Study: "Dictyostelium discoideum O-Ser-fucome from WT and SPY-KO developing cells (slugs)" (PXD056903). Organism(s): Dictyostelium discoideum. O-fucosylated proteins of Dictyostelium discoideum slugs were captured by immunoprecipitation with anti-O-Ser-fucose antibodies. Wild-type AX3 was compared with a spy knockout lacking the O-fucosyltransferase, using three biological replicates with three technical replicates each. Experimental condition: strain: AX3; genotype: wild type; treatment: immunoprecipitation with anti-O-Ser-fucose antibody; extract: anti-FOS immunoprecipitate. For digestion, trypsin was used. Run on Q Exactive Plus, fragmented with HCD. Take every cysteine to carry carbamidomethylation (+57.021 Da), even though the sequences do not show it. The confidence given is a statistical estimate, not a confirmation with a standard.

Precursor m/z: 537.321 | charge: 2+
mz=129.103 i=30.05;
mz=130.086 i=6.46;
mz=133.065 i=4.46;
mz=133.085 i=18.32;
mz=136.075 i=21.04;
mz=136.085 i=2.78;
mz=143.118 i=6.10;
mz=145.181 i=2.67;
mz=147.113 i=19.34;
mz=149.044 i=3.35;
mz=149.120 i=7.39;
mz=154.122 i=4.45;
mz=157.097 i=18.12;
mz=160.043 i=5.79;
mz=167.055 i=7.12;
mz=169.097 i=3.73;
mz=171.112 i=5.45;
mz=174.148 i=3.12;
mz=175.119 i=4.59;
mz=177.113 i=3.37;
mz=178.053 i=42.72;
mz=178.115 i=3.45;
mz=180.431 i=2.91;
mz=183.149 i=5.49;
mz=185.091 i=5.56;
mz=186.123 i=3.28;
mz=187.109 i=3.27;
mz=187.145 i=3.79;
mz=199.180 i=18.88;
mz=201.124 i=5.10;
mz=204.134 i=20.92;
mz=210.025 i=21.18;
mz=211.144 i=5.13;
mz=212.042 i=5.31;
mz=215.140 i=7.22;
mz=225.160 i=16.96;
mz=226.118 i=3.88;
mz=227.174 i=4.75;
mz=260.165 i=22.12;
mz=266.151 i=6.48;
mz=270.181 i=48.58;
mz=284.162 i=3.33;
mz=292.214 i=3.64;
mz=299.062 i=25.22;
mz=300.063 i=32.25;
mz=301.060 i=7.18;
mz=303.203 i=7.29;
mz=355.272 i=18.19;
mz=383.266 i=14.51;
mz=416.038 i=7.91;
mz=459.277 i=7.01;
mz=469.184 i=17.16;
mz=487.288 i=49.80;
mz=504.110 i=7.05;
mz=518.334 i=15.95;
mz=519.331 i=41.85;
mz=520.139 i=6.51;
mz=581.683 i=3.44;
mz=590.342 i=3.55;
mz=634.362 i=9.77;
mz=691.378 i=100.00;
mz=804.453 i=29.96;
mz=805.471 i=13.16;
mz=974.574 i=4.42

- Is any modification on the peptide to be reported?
  None.

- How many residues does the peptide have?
  11 residues in total.

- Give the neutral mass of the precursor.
  In daltons, 1072.627, from (m/z − 1.00728) × 2.

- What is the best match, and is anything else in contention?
  VGLIGFPSVGK
Match probability: 99%

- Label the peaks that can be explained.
  129.103: a2
130.086: y1-NH3
143.118: int(GL-CO)
147.113: y1
157.097: b2
171.112: int(GL)
185.091: int(PS)
186.123: y2-H2O
187.109: y2-NH3
199.180: int(LI-CO)
204.134: y2
227.174: int(LI)
266.151: int(PSV-H2O)
270.181: b3
284.162: int(PSV)
303.203: y3
355.272: a4
383.266: b4
459.277: y9 2+
487.288: y5
634.362: y6
691.378: y7
974.574: y10